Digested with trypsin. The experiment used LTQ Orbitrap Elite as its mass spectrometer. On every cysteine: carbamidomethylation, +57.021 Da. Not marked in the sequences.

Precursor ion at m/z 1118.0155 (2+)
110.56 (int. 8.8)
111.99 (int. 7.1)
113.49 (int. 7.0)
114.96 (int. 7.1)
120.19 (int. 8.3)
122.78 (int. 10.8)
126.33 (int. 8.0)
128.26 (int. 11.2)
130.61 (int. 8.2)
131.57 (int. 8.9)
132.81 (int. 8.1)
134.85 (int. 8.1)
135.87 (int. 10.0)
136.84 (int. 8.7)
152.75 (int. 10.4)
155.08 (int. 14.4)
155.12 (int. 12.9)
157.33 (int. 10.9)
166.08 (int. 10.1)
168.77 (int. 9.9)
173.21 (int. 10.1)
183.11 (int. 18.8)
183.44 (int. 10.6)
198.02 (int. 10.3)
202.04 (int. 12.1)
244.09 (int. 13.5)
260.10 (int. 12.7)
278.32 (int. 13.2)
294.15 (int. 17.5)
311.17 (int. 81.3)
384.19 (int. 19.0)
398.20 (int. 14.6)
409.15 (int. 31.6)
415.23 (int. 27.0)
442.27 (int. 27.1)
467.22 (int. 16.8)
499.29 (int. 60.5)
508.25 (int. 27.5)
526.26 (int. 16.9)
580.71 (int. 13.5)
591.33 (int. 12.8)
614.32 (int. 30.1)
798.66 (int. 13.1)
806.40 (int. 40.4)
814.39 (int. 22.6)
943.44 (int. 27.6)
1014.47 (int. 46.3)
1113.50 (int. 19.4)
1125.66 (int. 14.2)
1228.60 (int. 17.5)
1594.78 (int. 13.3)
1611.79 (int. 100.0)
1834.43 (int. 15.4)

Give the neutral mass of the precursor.
The expression (m/z − 1.00728) × 2 evaluates to 2234.016 Da.

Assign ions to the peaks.
442.27 y4
499.29 y5
614.32 y6
814.39 y8
943.44 y9
1014.47 y10
1228.60 y12
1611.79 y16
806.40 y16^2
409.15 b3
183.11 b2-H3PO4
311.17 b3-H3PO4
398.20 b4-H3PO4
526.26 b5-H3PO4
155.08 int. PG
384.19 int. QPGT

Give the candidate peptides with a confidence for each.
S(+79.97)LQSQPGTQTLAEAEDGPPTK (0.99)

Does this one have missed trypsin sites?
There are none.

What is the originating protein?
Target of EGR1 protein 1 (Toe1, Q9D2E2), residues 349 to 369.

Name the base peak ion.
m/z 1611.79 corresponds to y16, i.e. the last 16 residues (PGTQTLAEAEDGPPTK), charge 1+.